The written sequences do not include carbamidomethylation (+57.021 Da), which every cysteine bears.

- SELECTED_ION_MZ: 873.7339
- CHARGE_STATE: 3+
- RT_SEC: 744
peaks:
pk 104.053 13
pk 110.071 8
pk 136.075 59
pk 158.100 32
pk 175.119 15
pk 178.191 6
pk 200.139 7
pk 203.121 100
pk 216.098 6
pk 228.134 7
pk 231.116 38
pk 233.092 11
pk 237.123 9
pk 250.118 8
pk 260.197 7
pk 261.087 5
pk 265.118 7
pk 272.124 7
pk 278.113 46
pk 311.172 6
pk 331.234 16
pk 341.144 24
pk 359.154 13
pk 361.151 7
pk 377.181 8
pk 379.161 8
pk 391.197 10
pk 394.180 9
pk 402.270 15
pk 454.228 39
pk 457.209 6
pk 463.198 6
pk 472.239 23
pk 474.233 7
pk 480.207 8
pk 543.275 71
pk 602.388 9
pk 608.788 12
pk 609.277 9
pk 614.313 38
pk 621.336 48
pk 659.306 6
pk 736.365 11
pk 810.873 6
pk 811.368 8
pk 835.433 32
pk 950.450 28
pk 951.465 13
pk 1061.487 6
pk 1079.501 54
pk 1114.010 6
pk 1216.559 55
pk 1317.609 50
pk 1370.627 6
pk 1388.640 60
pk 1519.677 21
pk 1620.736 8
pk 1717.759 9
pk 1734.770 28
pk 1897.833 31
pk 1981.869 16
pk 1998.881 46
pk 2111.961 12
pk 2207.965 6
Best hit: MVYNLTYNTMATHEDVDTTMLR
ID confidence: 0.99
PTMs: none
Monoisotopic mass: 2618.1815 Da
Precursor error: -0.6 ppm
Explained intensity: 70%
Bond coverage: 16 of 21
Stretches of unproven order: M1-V2, L5-T6, T18-L21
Ions assigned:
M immonium	104.05
H immonium	110.07
Y immonium	136.08
y1	175.12
NL-CO internal	200.14
a2	203.12
NT internal	216.10
NL internal	228.13
b2	231.12
TY-CO internal	237.12
YN-CO internal	250.12
TY internal	265.12
YN internal	278.11
y5^2	311.17
TYN-H2O internal	361.15
VYN internal	377.18
TYN internal	379.16
YNL internal	391.20
b3	394.18
TYNT internal	480.21
y10^2	608.79
y5	621.34
y11^2	659.31
y6	736.37
y14^2	810.87
y7	835.43
y8	950.45
y9-H2O	1061.49
y9	1079.50
y10	1216.56
y11	1317.61
y12-H2O	1370.63
y12	1388.64
y13	1519.68
y14	1620.74
y15-NH3	1717.76
y15	1734.77
y16	1897.83
b17	1998.88
y18	2111.96

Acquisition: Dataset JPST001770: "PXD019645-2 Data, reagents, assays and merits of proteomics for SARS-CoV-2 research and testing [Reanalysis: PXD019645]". The digestion used trypsin. MS/MS acquired on Orbitrap Fusion Lumos.